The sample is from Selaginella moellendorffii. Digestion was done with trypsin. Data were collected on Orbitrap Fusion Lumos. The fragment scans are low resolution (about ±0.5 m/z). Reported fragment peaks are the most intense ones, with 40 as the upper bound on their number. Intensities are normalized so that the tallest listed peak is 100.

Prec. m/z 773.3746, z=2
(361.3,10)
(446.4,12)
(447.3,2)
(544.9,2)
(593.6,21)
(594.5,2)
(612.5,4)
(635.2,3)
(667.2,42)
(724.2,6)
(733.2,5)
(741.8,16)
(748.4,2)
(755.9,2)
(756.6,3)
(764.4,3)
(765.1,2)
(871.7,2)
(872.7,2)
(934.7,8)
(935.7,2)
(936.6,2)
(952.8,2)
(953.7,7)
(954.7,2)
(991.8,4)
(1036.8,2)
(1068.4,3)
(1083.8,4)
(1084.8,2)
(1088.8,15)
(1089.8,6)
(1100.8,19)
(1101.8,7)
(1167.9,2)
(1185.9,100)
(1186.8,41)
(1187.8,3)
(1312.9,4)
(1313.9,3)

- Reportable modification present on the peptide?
  Yes, this peptide has oxidation on M3.

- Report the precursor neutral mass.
  1544.735 Da, from (m/z − 1.00728) × 2.

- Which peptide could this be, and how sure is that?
  VNM(ox)PPGPPFFPDSK
Estimated confidence: 0.99
Other possibilities: n/a

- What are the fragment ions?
  446.4 (y4) | 593.6 (y5) | 934.7 (y8) | 991.8 (y9) | 1088.8 (y10) | 1185.9 (y11) | 667.2 (y12^2) | 724.2 (y13^2) | 361.3 (b3) | 612.5 (b6) | 953.7 (b9) | 1100.8 (b10) | 1312.9 (b12) | 1167.9 (y11-H2O) | 1083.8 (b10-NH3) | 447.3 (y4 M+1) | 954.7 (b9 M+1) | 1084.8 (b10-NH3 M+1) | 1089.8 (y10 M+1) | 1101.8 (b10 M+1) | 1186.8 (y11 M+1) | 1313.9 (b12 M+1)

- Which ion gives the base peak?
  For m/z 1185.9, the assignment is y11: the last 11 residues (PPGPPFFPDSK), charge 1+.

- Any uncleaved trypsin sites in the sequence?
  None.

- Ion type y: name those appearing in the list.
  y4, y5, y8, y9, y10, y11, y12 and y13.

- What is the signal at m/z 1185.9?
  m/z 1185.9 represents y11, namely the last 11 residues (PPGPPFFPDSK), charge 1+.